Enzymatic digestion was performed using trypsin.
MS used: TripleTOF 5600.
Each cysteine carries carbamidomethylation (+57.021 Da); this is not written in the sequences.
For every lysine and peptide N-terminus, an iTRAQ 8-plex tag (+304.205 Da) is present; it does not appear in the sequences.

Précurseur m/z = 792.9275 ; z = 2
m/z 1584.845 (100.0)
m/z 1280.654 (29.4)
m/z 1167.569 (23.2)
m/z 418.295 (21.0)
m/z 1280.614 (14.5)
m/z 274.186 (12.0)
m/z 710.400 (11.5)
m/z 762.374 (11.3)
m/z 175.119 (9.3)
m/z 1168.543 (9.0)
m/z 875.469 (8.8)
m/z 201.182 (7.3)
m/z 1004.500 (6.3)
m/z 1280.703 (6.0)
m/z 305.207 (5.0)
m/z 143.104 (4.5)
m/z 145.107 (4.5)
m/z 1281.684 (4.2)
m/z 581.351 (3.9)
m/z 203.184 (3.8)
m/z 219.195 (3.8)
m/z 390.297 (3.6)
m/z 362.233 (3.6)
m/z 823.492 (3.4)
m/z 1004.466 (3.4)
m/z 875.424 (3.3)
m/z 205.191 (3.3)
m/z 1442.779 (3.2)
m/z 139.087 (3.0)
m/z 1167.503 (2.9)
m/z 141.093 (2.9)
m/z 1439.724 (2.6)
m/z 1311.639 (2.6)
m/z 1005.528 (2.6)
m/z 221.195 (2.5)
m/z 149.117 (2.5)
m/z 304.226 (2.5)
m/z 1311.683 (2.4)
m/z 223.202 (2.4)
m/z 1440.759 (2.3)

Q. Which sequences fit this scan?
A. LYEIGGGTSEVR [0.99]

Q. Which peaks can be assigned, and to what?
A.
* 1584.845 = precursor
* 1167.569 = y11
* 418.295 = b1
* 274.186 = y2
* 710.400 = b3
* 762.374 = y8
* 175.119 = y1
* 875.469 = y9
* 1004.500 = y10
* 581.351 = b2
* 390.297 = a1
* 823.492 = b4
* 1311.683 = b10

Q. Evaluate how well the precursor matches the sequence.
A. -3.6 ppm, based on a calculated m/z of 792.9304.